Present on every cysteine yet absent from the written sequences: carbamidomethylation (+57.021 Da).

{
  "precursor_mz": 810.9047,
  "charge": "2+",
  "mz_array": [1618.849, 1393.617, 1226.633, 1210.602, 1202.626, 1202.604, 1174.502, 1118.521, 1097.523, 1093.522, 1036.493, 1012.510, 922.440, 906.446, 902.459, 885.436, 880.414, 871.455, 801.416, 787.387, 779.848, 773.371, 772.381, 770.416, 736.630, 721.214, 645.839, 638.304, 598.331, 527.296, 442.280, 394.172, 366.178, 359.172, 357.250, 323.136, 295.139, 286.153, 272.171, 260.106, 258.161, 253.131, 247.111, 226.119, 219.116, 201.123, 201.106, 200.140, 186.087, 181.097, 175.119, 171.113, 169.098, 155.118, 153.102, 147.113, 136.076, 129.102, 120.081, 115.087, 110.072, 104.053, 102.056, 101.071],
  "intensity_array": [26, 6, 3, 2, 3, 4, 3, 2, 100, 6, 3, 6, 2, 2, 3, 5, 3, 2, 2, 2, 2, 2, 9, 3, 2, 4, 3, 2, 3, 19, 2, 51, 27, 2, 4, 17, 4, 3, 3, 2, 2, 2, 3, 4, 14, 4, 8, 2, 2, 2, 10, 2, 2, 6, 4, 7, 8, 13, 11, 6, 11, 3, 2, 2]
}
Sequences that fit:
  QGGPALPDDTAAPSAPR: 0.99
Modified residues: none
Elemental formula: C68H109N21O25
Theoretical neutral mass: 1619.7903 Da
Error: +2.8 ppm
Protein's organism: Trypanosoma brucei
Precursor neutral mass: 1619.795 Da
Fragment ions:
ion	m/z
y1	175.119
y2	272.171
y5	527.296
y6	598.331
y8	770.416
y9	885.436
y11	1097.523
y12	1210.602
b2	186.087
b4-NH3	323.136
b5-NH3	394.172
a1	101.071
int(PA)	169.098
int(GPA)	226.119

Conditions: The sample originates from Trypanosoma brucei. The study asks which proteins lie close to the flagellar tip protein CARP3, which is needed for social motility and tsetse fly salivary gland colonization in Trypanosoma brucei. The sample: material: cells; time: bloodstream form. Protease: trypsin. The instrument used was Q Exactive. Note that fragments of known charge are reported as if singly charged.